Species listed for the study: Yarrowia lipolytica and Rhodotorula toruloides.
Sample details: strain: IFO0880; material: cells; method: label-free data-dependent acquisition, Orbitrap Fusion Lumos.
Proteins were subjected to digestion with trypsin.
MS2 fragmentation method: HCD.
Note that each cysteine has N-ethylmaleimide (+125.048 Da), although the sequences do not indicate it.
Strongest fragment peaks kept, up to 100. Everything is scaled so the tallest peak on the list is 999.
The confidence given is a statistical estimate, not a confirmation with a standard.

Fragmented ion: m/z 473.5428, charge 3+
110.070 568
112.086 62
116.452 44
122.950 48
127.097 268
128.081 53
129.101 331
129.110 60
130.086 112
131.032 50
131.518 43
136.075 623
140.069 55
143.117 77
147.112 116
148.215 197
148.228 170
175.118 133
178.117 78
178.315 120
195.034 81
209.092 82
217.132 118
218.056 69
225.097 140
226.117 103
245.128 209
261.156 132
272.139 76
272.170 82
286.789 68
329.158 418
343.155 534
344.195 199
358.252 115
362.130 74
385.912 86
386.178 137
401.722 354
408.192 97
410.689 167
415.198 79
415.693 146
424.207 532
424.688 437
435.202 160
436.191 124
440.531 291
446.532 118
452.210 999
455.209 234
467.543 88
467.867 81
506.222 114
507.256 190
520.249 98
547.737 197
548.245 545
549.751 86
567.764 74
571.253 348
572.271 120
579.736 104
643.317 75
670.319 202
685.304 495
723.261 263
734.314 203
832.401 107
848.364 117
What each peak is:
| m/z | ion |
|---|---|
| 110.07 | imm(H) |
| 112.09 | imm(R-NH3) |
| 129.10 | y1-H2O |
| 130.09 | y1-NH3 |
| 136.08 | imm(Y) |
| 147.11 | y1 |
| 261.16 | y2 |
| 343.16 | b5++ |
| 408.19 | y3 |
| 424.69 | b6++ |
| 435.20 | y9+++ |
| 436.19 | y6++ |
| 452.21 | parent-CH4SO+++ |
| 467.54 | parent-H2O+++ |
| 467.87 | parent-NH3+++ |
| 506.22 | b7++ |
| 507.26 | y4-CH4SO |
| 520.25 | a4 |
| 548.25 | b4 |
| 571.25 | y4 |
| 579.74 | b8++ |
| 670.32 | y5-CH4SO |
| 685.30 | b5 |
| 734.31 | y5 |
| 848.36 | b6 |
Call: DRFEHYYM[+15.9949]NK (confident)
Calculated monoisotopic mass: 1417.6085 Da | Intensity explained: 52% | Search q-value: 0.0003 | Neutral mass: 1417.607 Da